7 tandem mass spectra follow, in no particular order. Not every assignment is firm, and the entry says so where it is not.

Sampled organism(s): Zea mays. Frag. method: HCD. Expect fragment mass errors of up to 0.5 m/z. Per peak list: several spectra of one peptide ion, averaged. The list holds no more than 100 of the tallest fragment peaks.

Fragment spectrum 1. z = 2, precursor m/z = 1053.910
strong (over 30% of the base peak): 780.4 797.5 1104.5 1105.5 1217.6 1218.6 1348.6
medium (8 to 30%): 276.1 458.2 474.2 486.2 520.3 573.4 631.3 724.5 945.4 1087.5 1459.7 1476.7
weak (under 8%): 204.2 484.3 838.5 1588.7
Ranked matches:
* WSNDQQMLC(+57.02)FQC(+57.02)DSC(+57.02)K (prob. 0.90)
Calculated mass: 2105.8064 Da
Share of listed intensity explained: 80%
Fragment annotation:
- b4-NH3, 486.2
- b5, 631.3
- y6-NH3, 780.4
- y6, 797.5
- y8-NH3, 1087.5
- y8, 1104.5
- y8 13C, 1105.5
- y9, 1217.6
- y9 13C, 1218.6
- y10, 1348.6
- y11-NH3, 1459.7
- y11, 1476.7

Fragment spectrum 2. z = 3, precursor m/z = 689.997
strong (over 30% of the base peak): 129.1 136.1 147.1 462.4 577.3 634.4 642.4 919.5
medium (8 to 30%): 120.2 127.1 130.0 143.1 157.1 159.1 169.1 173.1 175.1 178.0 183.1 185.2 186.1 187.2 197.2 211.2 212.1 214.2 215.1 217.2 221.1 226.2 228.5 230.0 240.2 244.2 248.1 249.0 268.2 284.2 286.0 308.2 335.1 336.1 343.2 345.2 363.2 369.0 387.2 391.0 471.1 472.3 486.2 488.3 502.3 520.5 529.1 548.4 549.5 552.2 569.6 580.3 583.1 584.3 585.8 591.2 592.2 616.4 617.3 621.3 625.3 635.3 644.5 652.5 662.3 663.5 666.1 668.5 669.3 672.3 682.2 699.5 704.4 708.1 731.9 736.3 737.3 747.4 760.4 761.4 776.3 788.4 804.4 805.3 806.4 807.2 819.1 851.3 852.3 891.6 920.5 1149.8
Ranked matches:
* YGN(+0.98)PPIYITEN(+0.98)GIGDVDTK (prob. 0.99)
Calculated mass: 2066.9684 Da
Share of listed intensity explained: 29%
Fragment annotation:
- y1-H2O, 129.1
- immonium Y, 136.1
- y1, 147.1
- b2, 221.1
- y2, 248.1
- a3, 308.2
- y3-H2O, 345.2
- y3, 363.2
- y4, 462.4
- y5, 577.3
- y6-H2O, 616.4
- y6-NH3, 617.3
- b6-H2O, 625.3
- y6, 634.4
- y6 13C, 635.3
- y7, 747.4
- b7-H2O, 788.4
- y8, 804.4
- y9 or b8, 919.5

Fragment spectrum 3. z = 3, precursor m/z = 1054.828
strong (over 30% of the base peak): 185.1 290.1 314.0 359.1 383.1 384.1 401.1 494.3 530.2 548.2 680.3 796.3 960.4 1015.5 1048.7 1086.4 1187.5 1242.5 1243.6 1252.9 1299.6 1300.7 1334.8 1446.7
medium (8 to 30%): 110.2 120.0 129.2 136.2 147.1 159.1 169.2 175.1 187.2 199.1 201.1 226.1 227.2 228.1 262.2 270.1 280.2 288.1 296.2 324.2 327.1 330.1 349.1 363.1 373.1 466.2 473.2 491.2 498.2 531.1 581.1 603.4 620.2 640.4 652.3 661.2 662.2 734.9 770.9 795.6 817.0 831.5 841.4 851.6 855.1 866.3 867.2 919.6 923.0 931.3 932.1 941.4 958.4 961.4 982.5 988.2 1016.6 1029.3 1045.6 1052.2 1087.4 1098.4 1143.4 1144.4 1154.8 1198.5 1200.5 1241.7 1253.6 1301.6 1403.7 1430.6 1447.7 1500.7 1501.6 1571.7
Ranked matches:
* VSGIHWWYN(+0.98)VPNHAAELTAGYYNLDDR (prob. 0.70)
* VSGIHWWYNVPN(+0.98)HAAELTAGYYNLDDR (prob. 0.25)
These differ only in where the modification sits.
Protein: Beta-amylase (BMY1, P55005)
Position in protein: 294-320
Fragment annotation, taking the likeliest candidate:
- immonium H, 110.2
- immonium Y, 136.2
- immonium W, 159.1
- y1, 175.1
- b2, 187.2
- b3-H2O, 226.1
- y2, 290.1
- a5, 466.2
- b5, 494.3
- b6, 680.3
- b13^2, 796.3
- y15^2, 855.1
- b7, 866.3
- b16-H2O^2, 923.0
- y7-NH3, 941.4
- y7, 958.4
- y17^2, 960.4
- y8, 1015.5
- y8 13C, 1016.6
- precursor-H2O^3, 1048.7
- y9, 1086.4
- y9 13C, 1087.4
- y10, 1187.5
- y21^2, 1242.5
- y11, 1300.7
- y11 13C, 1301.6
- y22^2, 1334.8
- y23^2, 1403.7
- y13, 1500.7
- y13 13C, 1501.6
- y14, 1571.7

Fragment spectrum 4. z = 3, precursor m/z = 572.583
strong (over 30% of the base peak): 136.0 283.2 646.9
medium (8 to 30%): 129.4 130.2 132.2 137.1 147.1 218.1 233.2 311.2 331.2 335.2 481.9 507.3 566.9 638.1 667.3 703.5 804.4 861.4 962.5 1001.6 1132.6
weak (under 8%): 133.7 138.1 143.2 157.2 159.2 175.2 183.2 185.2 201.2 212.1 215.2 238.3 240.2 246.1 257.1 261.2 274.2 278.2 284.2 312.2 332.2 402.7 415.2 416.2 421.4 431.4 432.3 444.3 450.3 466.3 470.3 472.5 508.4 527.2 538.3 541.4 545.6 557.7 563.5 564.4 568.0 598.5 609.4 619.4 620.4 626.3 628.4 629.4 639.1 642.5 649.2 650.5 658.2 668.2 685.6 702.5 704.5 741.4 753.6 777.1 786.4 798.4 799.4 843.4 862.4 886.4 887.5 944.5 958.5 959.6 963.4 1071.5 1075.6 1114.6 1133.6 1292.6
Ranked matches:
* YFLC(+57.02)GLTGHC(+57.02)GN(+0.98)GMK (prob. 0.99)
Calculated mass: 1714.7266 Da
Share of listed intensity explained: 57%
Fragment annotation:
- immonium Y, 136.0
- y1, 147.1
- y2-NH3, 261.2
- y2, 278.2
- a2, 283.2
- b2, 311.2
- y3, 335.2
- y7^2, 402.7
- y8^2, 431.4
- y4-H2O, 432.3
- y4, 450.3
- y9^2, 481.9
- y5, 507.3
- y5 13C, 508.4
- y10^2, 538.3
- y12-H2O^2, 638.1
- y12^2, 646.9
- y6, 667.3
- y6 13C, 668.2
- y13^2, 703.5
- y7, 804.4
- y8, 861.4
- y8 13C, 862.4
- y9, 962.5
- y9 13C, 963.4
- y10, 1075.6
- y11, 1132.6
- y11 13C, 1133.6
- y12, 1292.6

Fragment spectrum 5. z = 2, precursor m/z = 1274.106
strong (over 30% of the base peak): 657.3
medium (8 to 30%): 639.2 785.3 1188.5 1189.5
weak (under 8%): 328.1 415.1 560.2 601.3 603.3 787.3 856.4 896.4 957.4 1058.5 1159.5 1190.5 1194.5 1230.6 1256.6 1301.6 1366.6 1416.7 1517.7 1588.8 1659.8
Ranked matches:
* VVSPETSSTAATDAATTTAGAPPDNSK (prob. 0.99)
Calculated mass: 2546.1984 Da
Share of listed intensity explained: 81%
Fragment annotation:
- y5, 560.2
- y6-H2O, 639.2
- y6, 657.3
- y8, 785.3
- b8, 787.3
- y9, 856.4
- y10, 957.4
- y11, 1058.5
- y12, 1159.5
- y13, 1230.6
- y14, 1301.6
- y15, 1416.7
- y16, 1517.7
- y17, 1588.8
- y18, 1659.8

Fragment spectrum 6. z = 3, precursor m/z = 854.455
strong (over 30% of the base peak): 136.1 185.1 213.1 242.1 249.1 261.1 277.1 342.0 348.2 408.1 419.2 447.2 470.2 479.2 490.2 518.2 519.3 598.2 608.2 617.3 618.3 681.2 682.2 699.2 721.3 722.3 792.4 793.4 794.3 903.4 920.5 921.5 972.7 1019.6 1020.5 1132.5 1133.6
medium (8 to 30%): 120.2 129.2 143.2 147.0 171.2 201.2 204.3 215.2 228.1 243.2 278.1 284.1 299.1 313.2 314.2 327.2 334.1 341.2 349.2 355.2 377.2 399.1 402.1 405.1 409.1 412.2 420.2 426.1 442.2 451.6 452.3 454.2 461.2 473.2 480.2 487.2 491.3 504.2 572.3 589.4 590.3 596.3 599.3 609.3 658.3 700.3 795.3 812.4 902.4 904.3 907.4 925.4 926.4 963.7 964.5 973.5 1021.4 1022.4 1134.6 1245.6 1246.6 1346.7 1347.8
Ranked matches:
* YLAVAVPDEGAQTLLVQ(+0.98)AIEAFGGK (prob. 0.65)
* YLAVAVPDEGAQ(+0.98)TLLVQAIEAFGGK (prob. 0.30)
These differ only in where the modification sits.
Protein: Eukaryotic translation initiation factor 5 (EIF5, P55876)
Position in protein: 361-385
Fragment annotation, taking the likeliest candidate:
- immonium F, 120.2
- immonium Y, 136.1
- y1, 147.0
- a2, 249.1
- y3, 261.1
- b2, 277.1
- b3, 348.2
- y4, 408.1
- y4 13C, 409.1
- b4, 447.2
- y5-H2O or y9^2, 461.2
- y5, 479.2
- y5 13C, 480.2
- b5, 518.2
- b5 13C, 519.3
- y6-H2O, 590.3
- y6, 608.2
- y6 13C, 609.3
- b6, 617.3
- b6 13C, 618.3
- b13^2, 658.3
- y7, 721.3
- y7 13C, 722.3
- y8, 792.4
- y8 13C, 793.4
- y10, 1020.5
- y10 13C, 1021.4
- y11, 1133.6
- y11 13C, 1134.6

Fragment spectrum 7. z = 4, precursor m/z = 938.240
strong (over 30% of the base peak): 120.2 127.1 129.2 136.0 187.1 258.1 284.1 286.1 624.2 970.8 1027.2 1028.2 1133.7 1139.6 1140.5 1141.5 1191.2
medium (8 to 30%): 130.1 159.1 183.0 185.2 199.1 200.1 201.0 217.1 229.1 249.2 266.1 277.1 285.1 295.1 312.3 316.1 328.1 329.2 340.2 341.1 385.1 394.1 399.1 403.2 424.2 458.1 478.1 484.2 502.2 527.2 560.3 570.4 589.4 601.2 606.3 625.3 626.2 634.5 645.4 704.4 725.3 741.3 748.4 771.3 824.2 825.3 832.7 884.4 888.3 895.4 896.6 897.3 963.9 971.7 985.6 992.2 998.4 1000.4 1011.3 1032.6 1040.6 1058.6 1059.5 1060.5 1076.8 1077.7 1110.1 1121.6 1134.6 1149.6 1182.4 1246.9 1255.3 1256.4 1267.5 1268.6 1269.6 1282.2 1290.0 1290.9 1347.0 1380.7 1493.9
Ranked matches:
* VWSEVFFYLAQNNVLFEGILLKPSMVTPGADHK (prob. 0.99)
Calculated mass: 3748.9327 Da
Share of listed intensity explained: 49%
Fragment annotation:
- immonium F, 120.2
- y1-H2O, 129.2
- immonium Y, 136.0
- immonium W, 159.1
- b3^2, 187.1
- a2, 258.1
- y2-H2O, 266.1
- y2, 284.1
- b2, 286.1
- y3, 399.1
- b4-H2O, 484.2
- b4, 502.2
- y5, 527.2
- y11^2, 570.4
- b5, 601.2
- y6-H2O, 606.3
- y6, 624.2
- y6 13C, 625.3
- y12^2, 634.5
- y7, 725.3
- b6, 748.4
- y16^2, 832.7
- b7, 895.4
- y18^2, 970.8
- y19^2, 1027.2
- b8, 1058.6
- b8 13C, 1059.5
- y20^2, 1076.8
- y21^2, 1133.7
- y11, 1139.6
- y11 13C, 1140.5
- y12, 1267.5
- y24^2, 1290.0
- y25^2, 1347.0
- y13, 1380.7
- y14, 1493.9